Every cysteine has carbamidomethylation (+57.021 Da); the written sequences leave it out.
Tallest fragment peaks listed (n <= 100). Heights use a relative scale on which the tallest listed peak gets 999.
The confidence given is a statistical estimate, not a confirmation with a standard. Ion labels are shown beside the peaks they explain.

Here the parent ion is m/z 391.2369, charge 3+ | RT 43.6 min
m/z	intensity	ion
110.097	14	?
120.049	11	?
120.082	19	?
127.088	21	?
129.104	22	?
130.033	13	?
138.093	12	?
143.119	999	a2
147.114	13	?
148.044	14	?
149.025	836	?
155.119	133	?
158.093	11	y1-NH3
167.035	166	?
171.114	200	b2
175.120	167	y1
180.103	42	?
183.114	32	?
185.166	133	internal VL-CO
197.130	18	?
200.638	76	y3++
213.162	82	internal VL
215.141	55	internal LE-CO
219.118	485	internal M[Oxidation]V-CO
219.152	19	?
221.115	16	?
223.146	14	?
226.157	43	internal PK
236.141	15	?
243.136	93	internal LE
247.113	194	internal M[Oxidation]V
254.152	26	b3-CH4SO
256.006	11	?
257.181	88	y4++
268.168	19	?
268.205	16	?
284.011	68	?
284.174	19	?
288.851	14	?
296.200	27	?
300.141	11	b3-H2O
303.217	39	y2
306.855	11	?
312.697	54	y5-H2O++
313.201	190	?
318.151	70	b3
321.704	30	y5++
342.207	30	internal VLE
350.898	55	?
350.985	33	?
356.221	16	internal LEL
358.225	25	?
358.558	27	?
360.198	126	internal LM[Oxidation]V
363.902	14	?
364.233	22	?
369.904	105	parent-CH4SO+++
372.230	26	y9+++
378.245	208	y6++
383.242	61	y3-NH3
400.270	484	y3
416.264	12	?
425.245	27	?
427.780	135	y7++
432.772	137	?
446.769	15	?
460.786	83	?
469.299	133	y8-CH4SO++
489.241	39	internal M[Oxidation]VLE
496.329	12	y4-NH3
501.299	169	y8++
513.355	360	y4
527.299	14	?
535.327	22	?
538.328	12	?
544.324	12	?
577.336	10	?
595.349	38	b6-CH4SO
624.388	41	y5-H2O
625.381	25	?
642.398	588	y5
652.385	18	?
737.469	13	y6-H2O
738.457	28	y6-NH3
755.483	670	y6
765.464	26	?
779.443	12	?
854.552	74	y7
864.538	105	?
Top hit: GLM[Oxidation]VLELPKR (99%)
Modified residues: oxidation on M3
Monoisotopic mass: 1170.6795 Da
Explained intensity: 71%
Backbone bonds with an ion: 9 of 9
Source protein: Nuclear pore complex protein Nup88 (NUP88, Q99567)
Neutral mass: 1170.689 Da

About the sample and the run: The analysed material came from Homo sapiens. The digest was prepared with trypsin. Note that fragmentation was by HCD.